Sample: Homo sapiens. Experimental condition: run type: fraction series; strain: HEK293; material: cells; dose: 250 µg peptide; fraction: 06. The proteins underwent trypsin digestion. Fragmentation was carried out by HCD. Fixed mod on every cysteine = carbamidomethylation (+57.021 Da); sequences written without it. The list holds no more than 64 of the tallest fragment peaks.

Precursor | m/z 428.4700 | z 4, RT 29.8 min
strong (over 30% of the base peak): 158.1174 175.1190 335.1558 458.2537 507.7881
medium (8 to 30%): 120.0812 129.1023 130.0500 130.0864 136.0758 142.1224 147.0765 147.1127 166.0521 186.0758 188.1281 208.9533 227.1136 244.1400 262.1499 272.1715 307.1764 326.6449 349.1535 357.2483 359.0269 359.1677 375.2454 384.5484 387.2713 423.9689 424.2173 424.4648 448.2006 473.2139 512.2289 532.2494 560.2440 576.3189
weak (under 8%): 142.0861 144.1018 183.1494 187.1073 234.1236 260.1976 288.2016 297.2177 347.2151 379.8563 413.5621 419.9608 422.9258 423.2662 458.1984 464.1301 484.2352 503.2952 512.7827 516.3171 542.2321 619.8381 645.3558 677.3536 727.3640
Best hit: SRN(deam)NSHVNREEVIR
Certainty: likely
Runners-up: SRNN(deam)SHVNREEVIR (unlikely)
Assignments (first sequence):
175.1190 y1
227.1136 b2-NH3
244.1400 b2
288.2016 y2
349.1535 b6^2+
359.1677 b3
384.5484 y9^3+
387.2713 y3
413.5621 y10^3+
423.9689 precursor-H2O^4+
424.2173 precursor-NH3^4+
424.4648 precursor-NH3^4+ isotope
458.2537 y7^2+
473.2139 b4
507.7881 y8^2+
516.3171 y4
532.2494 a5
542.2321 b5-H2O
560.2440 b5
576.3189 y9^2+
619.8381 y10^2+
645.3558 y5